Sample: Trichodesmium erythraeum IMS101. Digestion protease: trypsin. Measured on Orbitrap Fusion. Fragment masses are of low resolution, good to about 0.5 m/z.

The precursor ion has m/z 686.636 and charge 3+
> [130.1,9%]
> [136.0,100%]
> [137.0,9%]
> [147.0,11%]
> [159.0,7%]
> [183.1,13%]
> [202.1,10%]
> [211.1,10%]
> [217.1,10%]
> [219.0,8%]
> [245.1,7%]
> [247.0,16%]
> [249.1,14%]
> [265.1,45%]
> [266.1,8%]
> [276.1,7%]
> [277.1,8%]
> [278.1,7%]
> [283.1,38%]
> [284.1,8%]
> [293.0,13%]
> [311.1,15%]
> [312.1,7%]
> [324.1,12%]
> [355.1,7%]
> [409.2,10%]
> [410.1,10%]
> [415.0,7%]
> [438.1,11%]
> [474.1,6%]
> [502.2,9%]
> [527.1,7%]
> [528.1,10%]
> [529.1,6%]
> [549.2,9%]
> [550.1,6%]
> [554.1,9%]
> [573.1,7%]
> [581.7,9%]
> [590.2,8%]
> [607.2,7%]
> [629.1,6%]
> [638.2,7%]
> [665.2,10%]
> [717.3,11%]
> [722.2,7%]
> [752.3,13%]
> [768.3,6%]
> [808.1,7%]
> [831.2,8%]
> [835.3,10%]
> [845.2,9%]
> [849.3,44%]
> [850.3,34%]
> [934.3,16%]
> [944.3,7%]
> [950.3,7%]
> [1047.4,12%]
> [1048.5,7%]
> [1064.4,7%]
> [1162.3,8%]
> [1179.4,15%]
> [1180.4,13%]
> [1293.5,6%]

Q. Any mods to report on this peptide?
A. Negative.

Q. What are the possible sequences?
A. EYYFYLDNTPSHSYMK (confidence 98%)

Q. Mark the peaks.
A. 136.0 -> imm(Y); 265.1 -> a2; 849.3 -> y7; 1179.4 -> y10; 752.3 -> y6; 293.0 -> b2; 1180.4 -> y10 isotope; 1047.4 -> y9-NH3; 438.1 -> b3-H2O; 147.0 -> y1; 665.2 -> y5; 528.1 -> y4; 581.7 -> y10-NH3++ or y10-H2O++; 590.2 -> y10++; 831.2 -> y7-H2O; 950.3 -> y8; 1064.4 -> y9; 1048.5 -> y9-NH3 isotope